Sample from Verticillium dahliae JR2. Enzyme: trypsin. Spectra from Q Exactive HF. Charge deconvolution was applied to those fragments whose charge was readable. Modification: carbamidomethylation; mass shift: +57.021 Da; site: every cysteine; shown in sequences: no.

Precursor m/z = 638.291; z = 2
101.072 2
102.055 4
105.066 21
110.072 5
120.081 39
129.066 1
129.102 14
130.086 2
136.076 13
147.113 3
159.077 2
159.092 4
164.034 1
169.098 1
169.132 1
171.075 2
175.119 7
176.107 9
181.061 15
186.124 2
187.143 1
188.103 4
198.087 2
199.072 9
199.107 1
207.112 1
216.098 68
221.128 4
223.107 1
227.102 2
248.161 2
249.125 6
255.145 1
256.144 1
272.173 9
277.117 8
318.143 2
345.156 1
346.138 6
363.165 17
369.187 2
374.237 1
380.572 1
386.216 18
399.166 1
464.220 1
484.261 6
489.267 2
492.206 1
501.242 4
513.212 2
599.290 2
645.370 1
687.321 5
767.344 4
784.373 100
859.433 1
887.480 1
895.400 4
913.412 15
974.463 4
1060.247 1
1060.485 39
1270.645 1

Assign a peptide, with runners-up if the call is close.
SQFEPWDNPR
Conf.: firm
Other contenders: nothing close

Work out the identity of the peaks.
101.072 = imm. Q; 102.055 = imm. E; 120.081 = imm. F; 159.092 = imm. W; 175.119 = y1; 188.103 = a2; 198.087 = b2-H2O; 199.072 = b2-NH3; 199.107 = internal-EP-CO; 216.098 = b2; 227.102 = internal-EP; 249.125 = internal-FE-CO; 255.145 = y2-NH3; 272.173 = y2; 277.117 = internal-FE; 345.156 = b3-H2O; 346.138 = b3-NH3; 363.165 = b3; 369.187 = y3-NH3; 386.216 = y3; 399.166 = internal-PWD; 492.206 = b4; 501.242 = y4; 513.212 = internal-PWDN; 687.321 = y5; 767.344 = y6-NH3; 784.373 = y6; 895.400 = y7-H2O; 913.412 = y7; 1060.485 = y8

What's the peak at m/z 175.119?
The signal at m/z 175.119 is annotated y1: the last residue (R), charge 1+.

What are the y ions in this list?
y1, y2, y3, y4, y5, y6, y7 and y8.